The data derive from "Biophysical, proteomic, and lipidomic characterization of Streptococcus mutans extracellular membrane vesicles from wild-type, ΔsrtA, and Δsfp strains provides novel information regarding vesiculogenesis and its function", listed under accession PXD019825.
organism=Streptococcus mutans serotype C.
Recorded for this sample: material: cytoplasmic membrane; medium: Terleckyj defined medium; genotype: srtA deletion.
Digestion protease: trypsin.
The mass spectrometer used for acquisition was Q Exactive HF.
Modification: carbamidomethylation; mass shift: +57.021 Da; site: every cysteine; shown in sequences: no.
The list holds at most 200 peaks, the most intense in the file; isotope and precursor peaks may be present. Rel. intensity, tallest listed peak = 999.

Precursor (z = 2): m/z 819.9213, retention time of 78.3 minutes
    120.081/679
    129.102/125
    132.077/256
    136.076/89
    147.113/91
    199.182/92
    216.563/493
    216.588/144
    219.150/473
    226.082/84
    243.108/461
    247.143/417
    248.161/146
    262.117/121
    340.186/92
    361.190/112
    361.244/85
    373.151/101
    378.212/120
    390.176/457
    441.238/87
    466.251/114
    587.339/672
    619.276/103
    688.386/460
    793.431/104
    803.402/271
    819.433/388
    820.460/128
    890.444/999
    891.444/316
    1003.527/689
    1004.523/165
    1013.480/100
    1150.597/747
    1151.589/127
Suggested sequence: VFNQFISDTPELTK (very strong, 99%)
Chemical formula: C75H115N17O24 | Error: -1.2 ppm | Explained intensity: 72% | Neutral mass: 1637.828 Da | Residues whose order the peaks leave open: V1-F2, S7-D8, P10-E11
Annotated peaks: 890.444 is y8, 1150.597 is y10, 1003.527 is y9, 120.081 is immonium F, 587.339 is y5, 219.150 is a2, 243.108 is int. NQ, 688.386 is y6, 390.176 is int. FNQ, 247.143 is b2, 891.444 is y8 isotope, 1004.523 is y9 isotope, 248.161 is y2, 129.102 is y1-H2O, 262.117 is int. FN, 361.190 is b3, 340.186 is int. PEL, 147.113 is y1, 361.244 is y3